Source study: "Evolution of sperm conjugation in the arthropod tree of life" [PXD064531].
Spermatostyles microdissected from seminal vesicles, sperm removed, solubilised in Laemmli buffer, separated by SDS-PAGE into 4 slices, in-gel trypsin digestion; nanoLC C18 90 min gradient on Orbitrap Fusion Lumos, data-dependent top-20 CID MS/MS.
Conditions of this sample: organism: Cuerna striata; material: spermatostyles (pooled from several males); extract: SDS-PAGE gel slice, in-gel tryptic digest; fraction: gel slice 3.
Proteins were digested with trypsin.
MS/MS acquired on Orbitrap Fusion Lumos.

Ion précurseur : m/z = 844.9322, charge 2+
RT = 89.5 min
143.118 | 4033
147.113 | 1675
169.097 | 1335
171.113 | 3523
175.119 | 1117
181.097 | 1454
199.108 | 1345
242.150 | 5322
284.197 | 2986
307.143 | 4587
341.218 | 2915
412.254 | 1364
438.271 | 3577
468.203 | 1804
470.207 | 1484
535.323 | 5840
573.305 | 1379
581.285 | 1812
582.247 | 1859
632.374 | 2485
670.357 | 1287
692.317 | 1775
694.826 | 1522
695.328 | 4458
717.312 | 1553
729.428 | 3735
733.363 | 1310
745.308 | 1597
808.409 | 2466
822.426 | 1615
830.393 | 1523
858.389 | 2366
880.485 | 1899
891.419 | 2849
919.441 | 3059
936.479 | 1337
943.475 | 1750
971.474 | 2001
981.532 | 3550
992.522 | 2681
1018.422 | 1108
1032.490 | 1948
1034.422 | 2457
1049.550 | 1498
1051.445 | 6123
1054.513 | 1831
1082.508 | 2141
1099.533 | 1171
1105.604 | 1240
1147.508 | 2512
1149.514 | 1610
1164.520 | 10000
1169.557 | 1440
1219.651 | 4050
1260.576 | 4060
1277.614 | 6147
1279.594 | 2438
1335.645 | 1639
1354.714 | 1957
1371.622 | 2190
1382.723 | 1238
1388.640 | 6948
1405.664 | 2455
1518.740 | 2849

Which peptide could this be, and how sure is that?
1. GIIQLLC(cam)H(cam)LNYC(cam)K (prob. 90%)

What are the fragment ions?
143.118 a2 | 147.113 y1 | 171.113 b2 | 242.150 int IQ | 284.197 b3 | 307.143 y2 | 412.254 b4 | 468.203 int LC(cam)H(cam) | 470.207 y3 | 581.285 int LLC(cam)H(cam) | 582.247 int C(cam)H(cam)LN | 694.826 y10-NH3++ | 891.419 y6 | 992.522 b8 | 1034.422 y7-NH3 | 1051.445 y7 | 1105.604 b9 | 1147.508 y8-NH3 | 1164.520 y8 | 1219.651 b10 | 1260.576 y9-NH3 | 1277.614 y9 | 1382.723 b11 | 1388.640 y10-NH3 | 1405.664 y10 | 1518.740 y11

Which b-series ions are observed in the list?
b2, b3, b4, b8, b9, b10 and b11.

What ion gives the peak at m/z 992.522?
The signal at m/z 992.522 corresponds to b8, namely the first 8 residues (GIIQLLCH), charge 1+.

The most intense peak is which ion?
m/z 1164.520 is assigned as y8, that is, the last 8 residues (LCHLNYCK), charge 1+.

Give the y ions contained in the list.
y1, y2, y3, y6, y7, y8, y9, y10 and y11.